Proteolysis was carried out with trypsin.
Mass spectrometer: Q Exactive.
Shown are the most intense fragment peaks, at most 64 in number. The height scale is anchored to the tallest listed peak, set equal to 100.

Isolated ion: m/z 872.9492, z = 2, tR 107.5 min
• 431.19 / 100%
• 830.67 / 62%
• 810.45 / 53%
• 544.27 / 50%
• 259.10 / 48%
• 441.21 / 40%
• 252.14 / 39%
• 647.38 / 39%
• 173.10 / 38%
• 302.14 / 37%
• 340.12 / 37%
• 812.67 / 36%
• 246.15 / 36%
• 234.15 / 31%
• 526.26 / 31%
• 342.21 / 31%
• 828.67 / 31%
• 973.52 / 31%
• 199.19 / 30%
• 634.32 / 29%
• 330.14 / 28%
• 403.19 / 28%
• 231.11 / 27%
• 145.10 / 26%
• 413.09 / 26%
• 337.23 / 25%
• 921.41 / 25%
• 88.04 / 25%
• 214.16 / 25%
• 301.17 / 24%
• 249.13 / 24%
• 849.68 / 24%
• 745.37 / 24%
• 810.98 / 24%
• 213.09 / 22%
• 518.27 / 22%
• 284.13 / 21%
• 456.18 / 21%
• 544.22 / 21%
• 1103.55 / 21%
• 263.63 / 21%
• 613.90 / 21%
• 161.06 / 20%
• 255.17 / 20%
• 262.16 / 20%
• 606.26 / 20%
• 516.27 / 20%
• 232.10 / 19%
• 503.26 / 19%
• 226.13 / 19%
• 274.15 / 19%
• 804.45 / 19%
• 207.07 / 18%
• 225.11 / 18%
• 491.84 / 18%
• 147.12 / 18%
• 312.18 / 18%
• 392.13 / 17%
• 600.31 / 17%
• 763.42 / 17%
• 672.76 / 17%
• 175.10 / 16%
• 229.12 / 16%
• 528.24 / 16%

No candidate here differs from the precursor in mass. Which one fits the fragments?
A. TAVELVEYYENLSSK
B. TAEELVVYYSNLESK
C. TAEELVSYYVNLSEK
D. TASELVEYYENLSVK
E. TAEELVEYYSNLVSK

Selected: E, TAEELVEYYSNLVSK. b and y ions with a match: 3 for A, 6 for B, 5 for C, 2 for D and 9 for E.

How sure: confident
Fragment assignments:
147.12,y1
234.15,y2
647.38,y6
810.45,y7
973.52,y8
173.10,b2
302.14,b3
431.19,b4
544.27,b5
284.13,b3-18
526.26,b5-18
145.10,a2
274.15,a3
403.19,a4
516.27,a5
330.14,int AEE
342.21,int ELV
456.18,int EYY